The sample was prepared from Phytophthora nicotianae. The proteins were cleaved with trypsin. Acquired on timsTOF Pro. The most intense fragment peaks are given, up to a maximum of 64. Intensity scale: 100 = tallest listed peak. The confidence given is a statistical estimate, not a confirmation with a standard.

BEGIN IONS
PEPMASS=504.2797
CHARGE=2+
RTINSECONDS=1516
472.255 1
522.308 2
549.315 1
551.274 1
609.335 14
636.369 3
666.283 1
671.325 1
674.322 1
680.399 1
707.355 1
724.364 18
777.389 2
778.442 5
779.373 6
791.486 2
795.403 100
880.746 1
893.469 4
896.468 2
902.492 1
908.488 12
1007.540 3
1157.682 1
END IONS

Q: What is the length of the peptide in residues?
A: It contains 9 residues.

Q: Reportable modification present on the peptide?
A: Nope.

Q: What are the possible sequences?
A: VIADSFLSR - 99%

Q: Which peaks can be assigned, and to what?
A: 522.308 is y4, 609.335 is y5 +S, 724.364 is y6 +D, 795.403 is y7 +A, 908.488 is y8 +I, 777.389 is y7-H2O